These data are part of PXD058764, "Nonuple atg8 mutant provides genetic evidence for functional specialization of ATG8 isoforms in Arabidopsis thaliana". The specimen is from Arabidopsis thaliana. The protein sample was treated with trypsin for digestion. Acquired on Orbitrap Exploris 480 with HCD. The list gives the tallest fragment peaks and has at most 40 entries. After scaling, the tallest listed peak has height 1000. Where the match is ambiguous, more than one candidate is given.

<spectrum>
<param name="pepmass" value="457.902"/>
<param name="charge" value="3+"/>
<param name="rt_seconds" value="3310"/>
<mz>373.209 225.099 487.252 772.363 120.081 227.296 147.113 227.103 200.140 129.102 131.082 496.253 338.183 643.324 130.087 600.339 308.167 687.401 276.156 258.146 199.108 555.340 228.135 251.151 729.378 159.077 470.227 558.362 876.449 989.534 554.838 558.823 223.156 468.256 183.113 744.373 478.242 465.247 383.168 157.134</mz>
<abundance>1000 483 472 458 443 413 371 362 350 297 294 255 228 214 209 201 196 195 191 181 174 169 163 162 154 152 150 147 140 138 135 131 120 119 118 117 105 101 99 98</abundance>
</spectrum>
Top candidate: GTSHLFEINPEK
Certainty: 99%
Alternative assignments: none found
Share of listed intensity explained: 82%
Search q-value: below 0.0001
Neutral mass: 1370.684 Da
Order not fixed by the main ion series: G1-T2, S3-H4
Assigned peaks: y3 373.209; SH internal 225.099; y4 487.252; b7 772.363; imm F 120.081; y1 147.113; PE internal 227.103; IN-CO internal 200.140; y1-H2O 129.102; a2 131.082; b5 496.253; SHL internal 338.183; b6 643.324; y1-NH3 130.087; y5 600.339; y2 276.156; y2-H2O 258.146; PE-CO internal 199.108; IN internal 228.135; HL internal 251.151; y6 729.378; b2 159.077; y4-NH3 470.227; y7 876.449; y8 989.534; HL-CO internal 223.156; a5 468.256; a7 744.373; b5-H2O 478.242; b4 383.168